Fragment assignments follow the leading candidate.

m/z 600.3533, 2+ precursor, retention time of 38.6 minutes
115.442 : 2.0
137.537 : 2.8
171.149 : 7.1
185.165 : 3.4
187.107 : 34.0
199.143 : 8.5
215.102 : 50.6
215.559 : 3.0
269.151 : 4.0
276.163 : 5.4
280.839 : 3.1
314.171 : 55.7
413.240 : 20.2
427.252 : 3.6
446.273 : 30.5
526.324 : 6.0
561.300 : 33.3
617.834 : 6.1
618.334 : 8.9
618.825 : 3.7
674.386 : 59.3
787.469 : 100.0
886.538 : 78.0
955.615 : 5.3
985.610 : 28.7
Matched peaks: internal VV-CO at 171.149, a2 at 187.107, internal VV at 199.143, b2 at 215.102, b3 at 314.171, b4 at 413.240, y4 at 446.273, b5 at 526.324, y5 at 561.300, y6 at 674.386, y7 at 787.469, y8 at 886.538, y9 at 985.610
Putative IDs: {"DVVVILDGITR": "confident"}
Elemental formula: C53H94N14O17
Precursor mass error: -0.1 ppm
Bonds covered: 6 of 10
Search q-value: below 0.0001
Taxon: Ferrimicrobium acidiphilum
Measured neutral mass: 1198.692 Da
Stretches of unproven order: D1-V2, G8-R11

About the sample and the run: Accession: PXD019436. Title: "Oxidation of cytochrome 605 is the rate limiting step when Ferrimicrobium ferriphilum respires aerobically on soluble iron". This one is from Ferrimicrobium acidiphilum DSM 19497. Sample conditions: strain: DSM 19497; material: cells. Enzymatic digestion was performed using trypsin. Fragmentation was carried out by HCD, with Orbitrap Fusion as the instrument.